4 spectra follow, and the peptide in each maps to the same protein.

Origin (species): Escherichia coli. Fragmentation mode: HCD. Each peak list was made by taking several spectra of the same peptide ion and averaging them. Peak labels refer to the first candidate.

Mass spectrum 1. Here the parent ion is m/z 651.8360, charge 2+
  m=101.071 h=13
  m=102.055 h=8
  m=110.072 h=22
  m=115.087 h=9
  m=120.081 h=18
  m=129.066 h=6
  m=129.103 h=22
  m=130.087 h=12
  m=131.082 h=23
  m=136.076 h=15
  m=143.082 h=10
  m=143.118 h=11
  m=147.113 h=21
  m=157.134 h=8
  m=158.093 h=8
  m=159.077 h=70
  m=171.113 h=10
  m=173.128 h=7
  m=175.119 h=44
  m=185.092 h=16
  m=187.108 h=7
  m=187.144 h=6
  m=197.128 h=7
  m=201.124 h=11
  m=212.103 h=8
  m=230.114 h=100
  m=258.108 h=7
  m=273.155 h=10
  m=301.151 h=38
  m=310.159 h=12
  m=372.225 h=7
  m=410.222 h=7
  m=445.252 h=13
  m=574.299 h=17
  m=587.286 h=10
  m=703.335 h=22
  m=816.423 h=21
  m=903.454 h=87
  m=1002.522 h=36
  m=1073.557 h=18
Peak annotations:
230.114	b3
903.454	y8
159.077	b2
175.119	y1
301.151	b4
1002.522	y9
131.082	a2
703.335	y6
816.423	y7
1073.557	y10
574.299	y5
101.071	Imm-Q
445.252	y4
201.124	int(SL)
143.118	int(AV-CO)
171.113	int(AV)
143.082	int(AA)
273.155	a4
115.087	int(AA-CO)
158.093	y1-NH3
212.103	b3-H2O
102.055	Imm-E
173.128	int(SL-CO)
258.108	int(EQ)
187.108	int(VS)
Best match: SAAAVSLEEQAAR (prob. 99%)

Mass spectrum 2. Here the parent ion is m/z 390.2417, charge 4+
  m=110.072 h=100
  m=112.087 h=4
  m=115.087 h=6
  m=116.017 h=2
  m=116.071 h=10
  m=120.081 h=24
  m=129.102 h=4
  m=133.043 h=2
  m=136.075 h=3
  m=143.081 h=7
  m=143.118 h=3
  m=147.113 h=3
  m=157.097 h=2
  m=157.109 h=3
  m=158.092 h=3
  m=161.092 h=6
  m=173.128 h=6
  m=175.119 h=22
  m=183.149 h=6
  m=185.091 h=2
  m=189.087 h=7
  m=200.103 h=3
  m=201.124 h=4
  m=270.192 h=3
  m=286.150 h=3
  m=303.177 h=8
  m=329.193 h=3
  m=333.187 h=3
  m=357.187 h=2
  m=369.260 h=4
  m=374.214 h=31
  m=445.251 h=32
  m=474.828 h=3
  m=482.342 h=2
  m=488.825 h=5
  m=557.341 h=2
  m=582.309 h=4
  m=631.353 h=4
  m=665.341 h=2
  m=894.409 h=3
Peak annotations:
110.072	Imm-H
445.251	y4
374.214	y3
175.119	y1
303.177	y2
143.081	int(AA)
115.087	int(AA-CO)
488.825	b8++
369.260	b3
582.309	y5
112.087	Imm-R-NH3
286.150	y2-NH3
158.092	y1-NH3
157.109	y1-H2O
200.103	int(AQ)
270.192	b2
357.187	y3-NH3
482.342	b4
Best match: RIVIRPLQHAAQR (prob. 99%)

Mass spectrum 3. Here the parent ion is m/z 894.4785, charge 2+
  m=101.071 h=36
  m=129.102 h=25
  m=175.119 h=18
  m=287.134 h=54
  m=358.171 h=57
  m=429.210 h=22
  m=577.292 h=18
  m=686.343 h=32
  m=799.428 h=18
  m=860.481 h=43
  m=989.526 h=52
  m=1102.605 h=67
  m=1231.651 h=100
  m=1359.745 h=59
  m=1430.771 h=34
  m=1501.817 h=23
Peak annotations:
1231.651	y11
1102.605	y10
1359.745	y12
358.171	b4
287.134	b3
989.526	y9
860.481	y8
101.071	Imm-Q
1430.771	y13
686.343	b7
1501.817	y14
429.210	b5
175.119	y1
799.428	b8
577.292	y5
Best match: SAQAAKEIEGLISESVR (prob. 99%)

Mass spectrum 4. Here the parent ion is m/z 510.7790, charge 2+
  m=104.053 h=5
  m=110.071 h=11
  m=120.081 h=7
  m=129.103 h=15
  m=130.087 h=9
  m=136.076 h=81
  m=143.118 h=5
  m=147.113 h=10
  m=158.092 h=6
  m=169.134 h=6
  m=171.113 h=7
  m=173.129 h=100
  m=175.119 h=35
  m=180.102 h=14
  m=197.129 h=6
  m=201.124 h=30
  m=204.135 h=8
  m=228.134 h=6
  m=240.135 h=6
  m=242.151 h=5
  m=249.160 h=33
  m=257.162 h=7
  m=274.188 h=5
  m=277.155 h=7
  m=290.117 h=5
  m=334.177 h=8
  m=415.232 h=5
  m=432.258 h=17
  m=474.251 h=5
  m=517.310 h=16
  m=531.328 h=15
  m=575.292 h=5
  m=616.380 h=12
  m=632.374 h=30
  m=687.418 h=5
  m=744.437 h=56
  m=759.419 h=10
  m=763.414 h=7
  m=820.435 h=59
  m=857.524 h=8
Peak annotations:
173.129	a2
820.435	y8
175.119	y1
632.374	y6
201.124	b2
432.258	y4
531.328	y5
763.414	y7
257.162	y2-NH3
171.113	int(LG)
158.092	y1-NH3
240.135	b3-H2O
143.118	int(LG-CO)
415.232	y4-NH3
104.053	Imm-M
290.117	int(GMT)
274.188	y2
Best match: SLGMTVGTVR (prob. 99%)

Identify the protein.
Methyl-accepting chemotaxis protein III (trg, P05704).

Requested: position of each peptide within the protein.
RIVIRPLQHAAQR (224-236), SLGMTVGTVR (270-279), SAQAAKEIEGLISESVR (418-434), SAAAVSLEEQAAR (503-515).

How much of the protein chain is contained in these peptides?
Out of 546 residues, 53; that is 10%.